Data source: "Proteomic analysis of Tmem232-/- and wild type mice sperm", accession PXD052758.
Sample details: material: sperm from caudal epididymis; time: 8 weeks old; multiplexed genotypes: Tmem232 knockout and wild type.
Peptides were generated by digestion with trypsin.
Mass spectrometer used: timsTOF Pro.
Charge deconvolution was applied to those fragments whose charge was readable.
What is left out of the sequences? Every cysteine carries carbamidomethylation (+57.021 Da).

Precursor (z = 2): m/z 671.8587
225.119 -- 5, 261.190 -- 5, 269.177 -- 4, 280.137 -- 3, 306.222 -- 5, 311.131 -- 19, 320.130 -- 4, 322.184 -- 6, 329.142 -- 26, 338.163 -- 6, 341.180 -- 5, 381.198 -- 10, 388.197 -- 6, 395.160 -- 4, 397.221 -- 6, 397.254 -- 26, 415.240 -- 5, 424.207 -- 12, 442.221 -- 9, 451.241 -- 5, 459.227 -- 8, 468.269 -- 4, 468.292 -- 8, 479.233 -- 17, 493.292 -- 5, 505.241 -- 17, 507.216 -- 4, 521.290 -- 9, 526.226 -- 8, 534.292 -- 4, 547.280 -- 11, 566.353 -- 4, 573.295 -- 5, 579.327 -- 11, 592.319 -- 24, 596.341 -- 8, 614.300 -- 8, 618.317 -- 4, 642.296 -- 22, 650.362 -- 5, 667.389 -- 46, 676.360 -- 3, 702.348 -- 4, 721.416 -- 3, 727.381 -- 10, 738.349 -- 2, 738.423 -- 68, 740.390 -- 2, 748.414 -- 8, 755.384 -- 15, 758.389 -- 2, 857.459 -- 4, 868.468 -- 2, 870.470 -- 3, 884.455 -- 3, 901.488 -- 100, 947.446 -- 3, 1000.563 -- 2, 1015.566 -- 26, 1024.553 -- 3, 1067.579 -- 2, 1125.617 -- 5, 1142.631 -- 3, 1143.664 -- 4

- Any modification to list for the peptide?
  None.

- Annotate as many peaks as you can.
  m/z 397.254: y3 +HLK
m/z 468.292: y4 +A
m/z 596.341: y5 +Q
m/z 667.389: y6 +A
m/z 738.423: y7 +A
m/z 901.488: y8 +Y
m/z 451.241: y8++
m/z 1142.631: y10 +QL
m/z 329.142: b3 +EAQ
m/z 442.221: b4 +L
m/z 579.327: y5-NH3
m/z 650.362: y6-NH3
m/z 884.455: y8-NH3
m/z 1125.617: y10-NH3
m/z 311.131: b3-H2O
m/z 322.184: AHL internal

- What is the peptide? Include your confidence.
  EAQLYAAQAHLK
Confidence in the match: 0.99

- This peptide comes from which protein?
  Nuclear autoantigenic sperm protein (Nasp, Q99MD9), residues 522 to 533.

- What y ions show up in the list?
  y3, y4, y5, y6, y7, y8 and y10.

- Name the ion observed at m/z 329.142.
  That peak, m/z 329.142, is b3: the first 3 residues (EAQ), charge 1+.

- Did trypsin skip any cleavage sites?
  None present.